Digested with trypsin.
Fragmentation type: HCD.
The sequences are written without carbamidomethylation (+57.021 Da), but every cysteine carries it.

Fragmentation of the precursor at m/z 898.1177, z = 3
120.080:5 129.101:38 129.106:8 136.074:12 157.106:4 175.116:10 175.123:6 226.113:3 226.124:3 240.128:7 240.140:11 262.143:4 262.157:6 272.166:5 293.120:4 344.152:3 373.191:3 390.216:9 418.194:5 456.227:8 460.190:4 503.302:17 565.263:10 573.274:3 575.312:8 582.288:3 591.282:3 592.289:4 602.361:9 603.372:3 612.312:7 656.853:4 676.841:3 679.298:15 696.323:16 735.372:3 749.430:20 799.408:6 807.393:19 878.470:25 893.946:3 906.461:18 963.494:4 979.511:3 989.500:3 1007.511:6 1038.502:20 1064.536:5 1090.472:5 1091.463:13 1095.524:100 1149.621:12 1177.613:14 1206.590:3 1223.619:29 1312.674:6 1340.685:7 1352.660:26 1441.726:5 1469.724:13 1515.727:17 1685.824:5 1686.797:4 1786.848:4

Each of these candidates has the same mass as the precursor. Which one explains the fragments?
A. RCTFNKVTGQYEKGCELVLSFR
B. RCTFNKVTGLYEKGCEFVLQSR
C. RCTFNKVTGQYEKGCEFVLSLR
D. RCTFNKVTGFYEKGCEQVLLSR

Answer: B, RCTFNKVTGLYEKGCEFVLQSR. Counting the matched b and y ions gives 11 for A, 27 for B, 11 for C and 11 for D.

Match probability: 99%
Peak assignments: y9 (1095.524); y10 (1223.619); y11 (1352.660); y7 (878.470); y8 (1038.502); y6 (749.430); b6 (807.393); b7 (906.461); y4 (503.302); y12 (1515.727); b5 (679.298); b10 (1177.613); b12 (1469.724); a10 (1149.621); immonium Y (136.074); b4 (565.263); y1 (175.116); y5 (602.361); y3 (390.216); y10 2+ (612.312); b11 (1340.685); b13 2+ (799.408); b8 (1007.511); a12 (1441.726); b9 (1064.536); y14 (1685.824); b3 (418.194); immonium F (120.080); y15 2+ (893.946); y10-NH3 (1206.590); b8-H2O (989.500); b12 2+ (735.372); y11 2+ (676.841); a8 (979.511)